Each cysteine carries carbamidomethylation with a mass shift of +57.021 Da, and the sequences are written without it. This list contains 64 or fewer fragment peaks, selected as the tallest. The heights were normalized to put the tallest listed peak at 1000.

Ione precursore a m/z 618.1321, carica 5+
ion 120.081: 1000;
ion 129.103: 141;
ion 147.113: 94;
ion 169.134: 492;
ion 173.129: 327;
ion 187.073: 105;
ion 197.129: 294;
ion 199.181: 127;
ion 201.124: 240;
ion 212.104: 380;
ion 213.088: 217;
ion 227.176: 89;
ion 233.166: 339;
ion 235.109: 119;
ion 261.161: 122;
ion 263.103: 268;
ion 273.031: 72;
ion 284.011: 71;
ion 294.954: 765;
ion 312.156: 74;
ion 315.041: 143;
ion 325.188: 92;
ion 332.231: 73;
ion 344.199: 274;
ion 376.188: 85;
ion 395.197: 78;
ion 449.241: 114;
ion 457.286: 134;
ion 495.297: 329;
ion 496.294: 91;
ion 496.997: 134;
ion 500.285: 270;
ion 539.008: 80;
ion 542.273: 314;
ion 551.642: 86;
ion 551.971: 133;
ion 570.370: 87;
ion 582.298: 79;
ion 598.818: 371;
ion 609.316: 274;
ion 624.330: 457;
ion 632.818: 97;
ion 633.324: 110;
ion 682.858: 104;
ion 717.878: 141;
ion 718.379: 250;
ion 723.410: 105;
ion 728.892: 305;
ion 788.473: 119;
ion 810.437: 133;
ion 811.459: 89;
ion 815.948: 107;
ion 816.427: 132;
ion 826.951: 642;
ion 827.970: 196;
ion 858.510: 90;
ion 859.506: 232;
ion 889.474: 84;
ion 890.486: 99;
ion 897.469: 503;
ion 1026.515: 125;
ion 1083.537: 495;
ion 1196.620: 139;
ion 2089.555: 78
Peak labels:
y1 147.113
y3 332.231
y4 495.297
y5 624.330
y6 723.410
y7 810.437
y8 897.469
y8^2 449.241
y9 1026.515
y10 1083.537
y10^2 542.273
y11 1196.620
y11^2 598.818
y13^2 728.892
y15^2 826.951
y15^3 551.642
b2 212.104
b3 325.188
b5 609.316
b10^2 582.298
b11^2 632.818
b13^2 717.878
b15^2 815.948
b16^2 889.474
y1-H2O 129.103
internal PV-CO 169.134
internal VT-CO 173.129
internal GE 187.073
internal PV 197.129
internal LL-CO 199.181
internal VT 201.124
internal DP 213.088
internal LL 227.176
internal IF-CO 233.166
internal IF 261.161
internal PDV 312.156
internal PVF 344.199
internal PVFL 457.286
internal PVFLL 570.370
immonium F 120.081
y15^3 iso1 551.971
b11^2 iso1 633.324
Putative IDs:
1. PNIFHKDPDVTVAPVFLLGESSVEYGKK (confidence 99%)
Calculated monoisotopic mass: 3085.6124 Da; From protein: Fatty acid desaturase 3 (FADS3, Q9Y5Q0); Organism: Homo sapiens

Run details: Organism: Homo sapiens. Protease: trypsin. Peptides were fragmented with HCD.